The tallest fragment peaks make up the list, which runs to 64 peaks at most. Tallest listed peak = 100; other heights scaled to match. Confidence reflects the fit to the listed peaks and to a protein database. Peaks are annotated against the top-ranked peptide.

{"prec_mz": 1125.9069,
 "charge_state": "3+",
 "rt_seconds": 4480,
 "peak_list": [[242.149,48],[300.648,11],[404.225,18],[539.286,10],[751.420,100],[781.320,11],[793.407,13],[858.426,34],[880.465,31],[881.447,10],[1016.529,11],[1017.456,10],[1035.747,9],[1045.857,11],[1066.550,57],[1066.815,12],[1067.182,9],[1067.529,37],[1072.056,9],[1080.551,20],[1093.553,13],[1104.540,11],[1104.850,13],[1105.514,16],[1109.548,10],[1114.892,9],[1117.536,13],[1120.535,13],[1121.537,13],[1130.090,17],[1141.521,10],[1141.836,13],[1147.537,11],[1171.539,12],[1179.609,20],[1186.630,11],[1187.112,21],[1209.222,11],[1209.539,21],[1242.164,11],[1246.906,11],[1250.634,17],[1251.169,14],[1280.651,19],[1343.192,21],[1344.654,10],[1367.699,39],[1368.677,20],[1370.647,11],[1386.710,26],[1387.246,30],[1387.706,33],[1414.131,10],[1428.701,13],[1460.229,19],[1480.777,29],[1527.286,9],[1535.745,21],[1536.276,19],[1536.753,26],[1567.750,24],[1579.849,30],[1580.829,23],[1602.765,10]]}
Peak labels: y3 at 404.225, y6 at 751.420, y7 at 880.465, y8 at 1066.550, y9 at 1179.609, y10 at 1280.651, y11 at 1367.699, y12 at 1480.777, y13 at 1579.849, y18^2 at 1080.551, y19^2 at 1130.090, y20^2 at 1186.630, y23^2 at 1343.192, y24^2 at 1386.710, y25^2 at 1460.229, y27^2 at 1567.750, b2 at 242.149, b10 at 1117.536, y18-NH3^2 at 1072.056, y21-NH3^2 at 1242.164
Suggested sequence: LQSQM[+15.9949]SGQQLVEQSHVVLSTLWEPHITQR, high, 98%
PTMs: oxidation on M5
Source protein: Bifunctional coenzyme A synthase (COASY, Q13057)
Neutral mass: 3374.699 Da
Residues whose order the peaks leave open: L1-Q2, S3-Q4, G7-Q9, E12-V16, P24-I26, T27-R29

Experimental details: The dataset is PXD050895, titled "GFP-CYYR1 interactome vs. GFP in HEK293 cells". Organism: Homo sapiens. The proteins had been digested by trypsin. Fragmentation by HCD; spectra measured on Q Exactive HF-X.